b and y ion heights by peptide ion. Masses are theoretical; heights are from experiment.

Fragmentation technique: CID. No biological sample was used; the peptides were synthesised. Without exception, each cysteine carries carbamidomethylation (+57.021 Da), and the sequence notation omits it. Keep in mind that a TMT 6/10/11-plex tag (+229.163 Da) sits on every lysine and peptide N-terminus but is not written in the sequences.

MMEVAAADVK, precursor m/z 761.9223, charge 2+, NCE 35
1048.500 <100> b8
475.344 <96> y2
621.294 <42> b3
720.362 <35> b4
803.482 <34> y6
791.399 <29> b5
732.445 <24> y5
862.436 <24> b6
902.551 <24> y7
1162.634 <22> y9
376.276 <19> y1
661.408 <17> y4
933.474 <17> b7
361.211 <15> b1
1031.593 <15> y8
590.371 <14> y3
1147.569 <13> b9
492.251 <10> b2

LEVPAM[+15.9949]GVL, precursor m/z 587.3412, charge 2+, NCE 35
472.297 <100> b2
571.365 <85> b3
603.317 <62> y6
943.512 <38> b7
886.491 <15> b6
739.455 <8> b5

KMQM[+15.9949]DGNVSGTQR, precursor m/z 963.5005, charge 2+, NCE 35
818.411 <100> y8
1108.589 <42> b5
933.438 <17> y9
587.428 <8> b1

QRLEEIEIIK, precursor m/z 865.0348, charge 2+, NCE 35
376.276 <100> y1
1353.794 <88> b9
1127.626 <86> b7
844.570 <74> y5
602.444 <60> y3
973.613 <58> y6
756.457 <57> b4
885.499 <57> b5
489.360 <51> y2
1240.710 <48> b8
1215.740 <33> y8
731.486 <30> y4
620.859 <27> b8++
564.317 <24> b7++
677.401 <22> b9++
1371.841 <22> y9
514.330 <21> b2
686.424 <18> y9++
998.583 <18> b6
1102.656 <14> y7
358.229 <9> b1
627.414 <9> b3
499.795 <6> b6++
443.253 <3> b5++

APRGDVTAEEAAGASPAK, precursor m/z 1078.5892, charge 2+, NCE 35
544.366 <100> y3
726.410 <97> b5
1430.769 <61> y13
631.398 <58> y4
901.530 <58> y8
1255.648 <58> b10
928.489 <51> y17++
1126.605 <51> b9
759.456 <48> y6
1612.813 <43> b15
1030.573 <42> y9
376.276 <38> y1
1525.781 <38> b14
727.875 <35> b13++
830.493 <32> y7
1397.722 <30> b12
1326.685 <21> b11
1780.903 <19> b17
1454.744 <17> b13
702.435 <14> y5
554.361 <13> b3
628.328 <13> b10++
1230.653 <13> y11
1331.700 <13> y12
806.910 <12> b15++
997.563 <12> b8
1159.616 <11> y10
1602.817 <11> y15
663.846 <10> b11++
763.394 <10> b14++
825.478 <10> b6
699.365 <8> b12++
1855.971 <8> y17
890.955 <7> b17++
926.526 <6> b7
447.313 <5> y2
611.383 <5> b4
563.806 <3> b9++
855.436 <3> b16++
1545.796 <3> y14
301.207 <1> b1
879.963 <1> y16++
1709.866 <1> b16

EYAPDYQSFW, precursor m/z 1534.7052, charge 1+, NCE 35
805.393 <100> b5
1330.615 <70> b9
1096.515 <55> b7
593.313 <50> b3
1183.547 <42> b8
968.456 <28> b6
942.399 <25> y7
522.276 <20> b2
1013.436 <8> y8
1176.500 <4> y9
690.366 <2> b4
730.320 <1> y5

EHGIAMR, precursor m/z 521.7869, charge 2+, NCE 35
369.211 <100> b5++
684.361 <93> y6
737.414 <78> b5
868.455 <72> b6
359.213 <62> b1
434.731 <51> b6++
666.377 <50> b4
175.119 <49> y1
496.272 <49> b2
490.281 <42> y4
553.293 <40> b3
547.302 <39> y5
333.692 <36> b4++
377.197 <18> y3
342.684 <12> y6++
306.159 <10> y2
274.155 <4> y5++

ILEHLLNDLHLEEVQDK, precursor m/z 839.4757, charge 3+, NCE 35
899.999 <100> b13++
714.414 <90> b10++
589.343 <88> b8++
976.515 <79> y6
376.276 <65> y1
1071.076 <65> b16++
619.361 <64> y3
949.533 <64> b14++
670.375 <60> y9++
770.956 <58> b11++
1177.678 <54> b8
1089.599 <52> y7
718.430 <51> y4
613.833 <38> y8++
1290.762 <37> b9
847.472 <27> y5
1013.562 <26> b15++
722.440 <25> b4
645.885 <24> b9++
491.303 <23> y2
585.381 <19> b3
966.523 <17> y14++
1062.651 <17> b7
343.254 <16> b1
784.910 <15> y11++
948.608 <15> b6
1087.586 <15> y16++
1226.658 <15> y8
361.724 <13> b4++
456.338 <10> b2
418.266 <8> b5++
727.888 <8> y10++
897.994 <8> y13++
474.808 <6> b6++
531.829 <6> b7++
1031.044 <4> y15++
1339.742 <4> y9
359.718 <3> y4++
488.761 <2> y6++
545.303 <2> y7++
1427.821 <2> b10
424.240 <1> y5++
1454.769 <1> y10
1568.812 <1> y11

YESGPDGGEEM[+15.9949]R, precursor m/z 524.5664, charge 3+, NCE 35
453.685 <100> y8++
482.195 <37> y9++
666.330 <31> b4
637.261 <18> y5
609.308 <16> b3
694.282 <16> y6
451.197 <10> y3
175.119 <9> y1
580.240 <7> y4
809.309 <6> y7
906.362 <5> y8
322.154 <3> y2
405.158 <2> y7++
347.645 <1> y6++
393.234 <1> b1
963.384 <1> y9

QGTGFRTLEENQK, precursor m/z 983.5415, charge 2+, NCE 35
747.420 <100> y4
1219.663 <97> b9
618.377 <79> y3
1348.706 <79> b10
1608.854 <62> y12
1090.594 <61> y7
804.931 <57> y12++
376.276 <56> y1
876.462 <56> y5
1590.807 <39> b12
504.334 <25> y2
1462.749 <25> b11
731.878 <23> b11++
674.857 <20> b10++
795.907 <18> b12++
358.229 <16> b1
489.272 <16> b7++
989.547 <15> y6
720.388 <13> b5
725.896 <13> y10++
573.319 <11> b4
776.420 <11> y11++
1450.785 <11> y10
1246.695 <10> y8
415.250 <8> b2
516.298 <7> b3
610.335 <7> b9++
1393.764 <7> y9
697.385 <5> y9++
1551.833 <5> y11
623.851 <3> y8++
438.748 <2> b6++
545.814 <2> b8++

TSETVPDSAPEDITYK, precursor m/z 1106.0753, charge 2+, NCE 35
1464.742 <100> y11
747.409 <73> b5
959.488 <59> b7
1252.662 <57> y9
648.340 <46> b4
753.471 <34> y4
547.292 <31> b3
1094.593 <26> y7
1458.680 <18> b12
640.387 <13> y3
868.498 <9> y5
539.339 <8> y2
1046.520 <8> b8
1117.557 <8> b9
1165.630 <7> y8
1571.764 <5> b13
376.276 <4> y1
418.250 <4> b2
1343.653 <4> b11
1664.858 <4> y13
1367.689 <3> y10
1563.810 <3> y12
331.218 <2> b1
1672.812 <2> b14
844.461 <1> b6
1835.875 <1> b15